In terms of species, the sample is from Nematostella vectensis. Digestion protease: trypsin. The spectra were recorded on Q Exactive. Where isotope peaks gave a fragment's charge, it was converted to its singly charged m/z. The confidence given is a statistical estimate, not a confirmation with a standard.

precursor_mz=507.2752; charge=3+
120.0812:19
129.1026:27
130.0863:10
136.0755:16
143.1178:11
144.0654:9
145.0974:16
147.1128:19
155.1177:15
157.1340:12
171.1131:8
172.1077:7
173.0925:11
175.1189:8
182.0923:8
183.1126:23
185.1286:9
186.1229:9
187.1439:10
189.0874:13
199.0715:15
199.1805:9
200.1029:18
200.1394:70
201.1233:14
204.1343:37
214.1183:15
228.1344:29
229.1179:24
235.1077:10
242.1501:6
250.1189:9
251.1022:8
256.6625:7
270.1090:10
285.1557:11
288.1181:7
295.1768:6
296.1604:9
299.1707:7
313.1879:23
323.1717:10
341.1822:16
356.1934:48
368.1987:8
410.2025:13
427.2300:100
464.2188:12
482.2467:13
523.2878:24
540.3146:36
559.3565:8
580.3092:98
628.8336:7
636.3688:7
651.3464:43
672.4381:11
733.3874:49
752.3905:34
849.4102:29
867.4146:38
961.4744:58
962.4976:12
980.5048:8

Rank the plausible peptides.
1. NLQAIIDTAVNYGK (very strong, 99%)

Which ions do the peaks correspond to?
427.2300: b4
580.3092: y5
200.1394: a2
356.1934: b3
651.3464: y6
867.4146: y8
204.1343: y2
540.3146: b5
752.3905: y7
849.4102: y8-H2O
228.1344: b2
129.1026: y1-H2O
523.2878: b5-NH3
229.1179: internal ID
313.1879: internal LQA
147.1128: y1
200.1029: internal QA
136.0755: Imm-Y
145.0974: internal TA-CO
214.1183: internal VN
201.1233: internal ID-CO
410.2025: b4-NH3
482.2467: y9-NH3²⁺
157.1340: internal AI-CO
464.2188: y4-NH3
962.4976: y9-H2O
285.1557: internal AVN
173.0925: internal TA
143.1178: internal AV-CO
130.0863: y1-NH3
270.1090: internal DTA-H2O
185.1286: internal AI
186.1229: y2-H2O
171.1131: internal AV
980.5048: y9
172.1077: internal QA-CO
288.1181: internal DTA
636.3688: b6-NH3
242.1501: internal LQ

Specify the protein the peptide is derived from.
Uncharacterized protein (NEMVEDRAFT_v1g180953, A7RQZ2), residues 61 to 74.

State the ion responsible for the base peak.
m/z 427.2300, ion b4, the first 4 residues (NLQA), charge 1+.

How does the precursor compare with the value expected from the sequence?
Calc. m/z 507.2753, error -0.3 ppm.

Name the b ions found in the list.
b2, b3, b4 and b5.